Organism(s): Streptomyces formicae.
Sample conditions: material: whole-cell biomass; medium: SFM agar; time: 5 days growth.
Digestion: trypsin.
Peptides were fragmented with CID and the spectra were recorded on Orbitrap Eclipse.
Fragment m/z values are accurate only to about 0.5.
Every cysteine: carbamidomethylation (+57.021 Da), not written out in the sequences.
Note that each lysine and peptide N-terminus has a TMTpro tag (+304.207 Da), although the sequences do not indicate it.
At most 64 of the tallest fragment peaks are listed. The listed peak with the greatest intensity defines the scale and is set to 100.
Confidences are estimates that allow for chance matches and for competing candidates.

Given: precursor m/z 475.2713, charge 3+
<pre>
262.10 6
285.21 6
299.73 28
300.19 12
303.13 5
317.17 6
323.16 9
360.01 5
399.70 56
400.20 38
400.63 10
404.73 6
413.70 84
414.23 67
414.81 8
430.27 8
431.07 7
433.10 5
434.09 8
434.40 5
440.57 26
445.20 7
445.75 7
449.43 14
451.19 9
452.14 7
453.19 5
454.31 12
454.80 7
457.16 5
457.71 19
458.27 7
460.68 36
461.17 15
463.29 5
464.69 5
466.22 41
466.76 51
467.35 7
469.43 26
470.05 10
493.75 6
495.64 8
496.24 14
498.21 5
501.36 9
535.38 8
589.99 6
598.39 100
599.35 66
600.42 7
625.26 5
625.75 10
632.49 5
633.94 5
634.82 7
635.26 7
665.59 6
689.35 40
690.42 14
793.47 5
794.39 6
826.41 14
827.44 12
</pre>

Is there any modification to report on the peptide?
The answer is no.

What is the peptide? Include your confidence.
ETPGHPALAAR
ID confidence: 99%

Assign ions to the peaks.
299.73 -> y6++, 317.17 -> y3, 413.70 -> b5++, 430.27 -> y4, 434.09 -> b1, 445.20 -> y9++, 469.43 -> p-H2O+++, 496.24 -> y10++, 501.36 -> y5, 535.38 -> b2, 589.99 -> b9++, 598.39 -> y6, 625.75 -> b10++, 689.35 -> b4, 690.42 -> b4 M+1, 826.41 -> b5

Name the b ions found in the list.
b1, b2, b4, b5, b9 and b10.

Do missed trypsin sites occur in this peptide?
No site was missed.